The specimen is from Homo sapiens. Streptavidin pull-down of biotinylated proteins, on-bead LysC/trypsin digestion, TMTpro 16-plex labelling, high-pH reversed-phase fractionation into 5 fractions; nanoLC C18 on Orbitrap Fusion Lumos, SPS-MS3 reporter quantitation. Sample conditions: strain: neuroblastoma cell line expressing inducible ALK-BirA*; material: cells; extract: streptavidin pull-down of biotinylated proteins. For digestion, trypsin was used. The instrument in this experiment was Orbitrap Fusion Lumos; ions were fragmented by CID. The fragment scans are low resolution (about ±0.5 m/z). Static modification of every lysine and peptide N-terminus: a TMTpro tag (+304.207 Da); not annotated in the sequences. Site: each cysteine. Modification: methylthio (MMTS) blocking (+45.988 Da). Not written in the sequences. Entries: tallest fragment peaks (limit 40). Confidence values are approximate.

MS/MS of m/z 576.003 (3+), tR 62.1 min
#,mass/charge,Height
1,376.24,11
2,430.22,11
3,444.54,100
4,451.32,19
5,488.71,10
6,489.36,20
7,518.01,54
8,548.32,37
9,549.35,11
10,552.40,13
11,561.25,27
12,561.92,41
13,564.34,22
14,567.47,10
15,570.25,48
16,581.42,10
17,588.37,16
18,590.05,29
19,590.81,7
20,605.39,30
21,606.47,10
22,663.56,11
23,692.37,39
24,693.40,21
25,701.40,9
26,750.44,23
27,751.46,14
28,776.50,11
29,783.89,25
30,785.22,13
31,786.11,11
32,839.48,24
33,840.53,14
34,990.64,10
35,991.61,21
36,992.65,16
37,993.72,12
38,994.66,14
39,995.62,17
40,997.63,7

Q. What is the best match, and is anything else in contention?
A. {"FAGGLHFSGPK": "99%"}

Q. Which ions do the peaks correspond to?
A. 451.32 -> y1 +K, 548.32 -> y2 +P, 605.39 -> y3 +G, 692.37 -> y4 +S, 839.48 -> y5 +F, 488.71 -> y6++ +H, 750.44 -> b5, 444.54 -> b6++ +H, 518.01 -> b7++ +F, 561.25 -> b8++ +S, 590.05 -> b9++ +G, 588.37 -> y3-NH3, 552.40 -> b8-H2O++ or a3, 570.25 -> p-H2O+++, 549.35 -> y2 M+1, 606.47 -> y3 M+1, 693.40 -> y4 M+1, 751.46 -> b5 M+1, 840.53 -> y5 M+1

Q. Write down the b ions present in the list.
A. b5, b6, b7, b8 and b9.

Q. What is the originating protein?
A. Neuroblast differentiation-associated protein AHNAK (AHNAK, Q09666), residues 5613 to 5623.

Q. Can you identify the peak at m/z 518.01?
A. The peak at m/z 518.01 is the ion b7++, which here means the first 7 residues (FAGGLHF), charge 2+.